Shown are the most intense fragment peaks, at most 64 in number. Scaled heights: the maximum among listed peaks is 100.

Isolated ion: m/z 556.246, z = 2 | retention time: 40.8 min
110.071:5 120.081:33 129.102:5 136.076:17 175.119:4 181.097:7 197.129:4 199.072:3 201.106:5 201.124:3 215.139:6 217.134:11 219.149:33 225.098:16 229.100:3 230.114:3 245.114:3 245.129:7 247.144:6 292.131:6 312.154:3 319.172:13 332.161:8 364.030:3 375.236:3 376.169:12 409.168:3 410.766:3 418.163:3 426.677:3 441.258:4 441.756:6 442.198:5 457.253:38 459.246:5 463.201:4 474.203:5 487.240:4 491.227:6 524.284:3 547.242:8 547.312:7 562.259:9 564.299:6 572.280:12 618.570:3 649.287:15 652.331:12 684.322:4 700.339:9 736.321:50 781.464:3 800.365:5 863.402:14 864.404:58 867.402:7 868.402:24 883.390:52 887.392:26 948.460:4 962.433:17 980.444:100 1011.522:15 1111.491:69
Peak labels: 175.119: y1 +R; 319.172: y3 +GS; 562.259: y6 +GAD; 649.287: y7 +S; 736.321: y8 +S; 883.390: y9 +F; 442.198: y9++; 980.444: y10 +P; 229.100: b2 +MP; 376.169: b3 +F; 463.201: b4 +S; 962.433: y10-H2O; 201.106: a2; 547.242: parent-H2O++; 1111.491: parent; 332.161: int. PFS; 120.081: imm. F
Interpretation: MPFSSGADGSR
Confidence in the match: 99%
Modifications: none
Molecular formula: C45H70N14O17S
Calculated monoisotopic mass: 1110.4764 Da
Share of listed intensity explained: 48%
Bond coverage: 7 of 10
Protein's organism: Homo sapiens
Probably mixed in: FVYQDPQGR, charge 2, m/z 555.27; its peaks: 247.144: b2; 457.253: y4; 572.280: y5; 700.339: y6; 863.402: y7

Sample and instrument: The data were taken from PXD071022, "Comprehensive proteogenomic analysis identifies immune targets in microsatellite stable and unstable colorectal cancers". The biological source of the sample is Homo sapiens. Keep in mind that nobody digested this sample with a protease before measuring it. The instrument was Orbitrap Ascend.